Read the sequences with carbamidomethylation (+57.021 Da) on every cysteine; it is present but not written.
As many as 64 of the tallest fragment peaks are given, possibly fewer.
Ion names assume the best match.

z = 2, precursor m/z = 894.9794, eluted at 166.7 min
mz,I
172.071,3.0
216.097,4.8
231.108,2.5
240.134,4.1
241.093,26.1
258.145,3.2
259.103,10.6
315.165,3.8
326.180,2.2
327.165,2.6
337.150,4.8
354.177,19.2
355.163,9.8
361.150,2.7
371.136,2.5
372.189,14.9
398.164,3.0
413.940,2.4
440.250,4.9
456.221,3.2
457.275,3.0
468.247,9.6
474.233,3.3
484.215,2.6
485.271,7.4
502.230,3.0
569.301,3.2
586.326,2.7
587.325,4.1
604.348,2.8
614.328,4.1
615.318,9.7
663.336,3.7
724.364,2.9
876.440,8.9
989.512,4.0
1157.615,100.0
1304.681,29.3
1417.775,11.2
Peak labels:
172.071: b2
231.108: a3
240.134: GSL-H2O internal
241.093: b3-H2O
258.145: GSL internal
259.103: b3
354.177: b4-H2O
355.163: b4-NH3
372.189: b4
457.275: a5
468.247: b5-NH3
485.271: b5
614.328: b6-H2O
615.318: b6-NH3
663.336: y6
876.440: y8
1157.615: y11
1304.681: y12
1417.775: y13
Match: NGSLLFPAINVNDSVTK (very high, 99%)
Mods: none; Molecular formula: C79H129N21O26; Theoretical neutral mass: 1787.9418 Da; Precursor error: +1.4 ppm; Matched intensity: 81%; Bonds covered: 7 of 16; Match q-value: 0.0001; From protein: Adenosylhomocysteinase (AHC3, B8C553); Order not fixed by the main ion series: N1-G2, P7-I9, N10-V11, N12-K17

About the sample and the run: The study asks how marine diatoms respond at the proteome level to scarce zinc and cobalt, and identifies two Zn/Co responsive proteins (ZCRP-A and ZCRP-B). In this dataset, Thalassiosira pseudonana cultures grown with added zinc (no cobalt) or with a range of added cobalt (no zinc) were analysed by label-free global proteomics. Recorded for this sample: organism: Thalassiosira pseudonana; strain: CCMP1335; material: whole cells; treatment: zinc added (no cobalt); time: log phase; medium: EDTA-buffered trace metal seawater medium. Proteins were subjected to digestion with trypsin. The instrument used was Q Exactive.